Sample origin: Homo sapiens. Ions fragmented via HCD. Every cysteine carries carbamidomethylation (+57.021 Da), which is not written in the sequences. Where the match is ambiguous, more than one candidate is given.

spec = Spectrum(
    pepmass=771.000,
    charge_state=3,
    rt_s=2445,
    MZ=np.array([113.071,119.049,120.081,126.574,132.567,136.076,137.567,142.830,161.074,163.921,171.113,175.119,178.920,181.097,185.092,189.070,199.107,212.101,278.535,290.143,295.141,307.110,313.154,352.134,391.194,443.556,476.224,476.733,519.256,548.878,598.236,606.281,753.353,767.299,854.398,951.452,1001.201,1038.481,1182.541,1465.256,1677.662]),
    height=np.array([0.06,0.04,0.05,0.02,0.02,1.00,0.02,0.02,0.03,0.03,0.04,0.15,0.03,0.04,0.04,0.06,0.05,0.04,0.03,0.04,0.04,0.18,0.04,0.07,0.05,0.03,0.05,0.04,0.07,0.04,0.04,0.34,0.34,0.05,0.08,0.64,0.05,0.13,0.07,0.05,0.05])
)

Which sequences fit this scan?
GMYPSQMNGYGSSPTFSQTDR
How sure: 0.99
Runners-up: n/a

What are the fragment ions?
120.08 imm(F); 136.08 imm(Y); 161.07 a2; 171.11 internal-PT-CO; 175.12 y1; 181.10 internal-PT-H2O; 185.09 internal-PS; 189.07 b2; 199.11 internal-PT; 290.14 y2; 352.13 b3; 391.19 y3; 476.22 y8++; 519.26 y4; 606.28 y5; 753.35 y6; 854.40 y7; 951.45 y8; 1038.48 y9; 1182.54 y11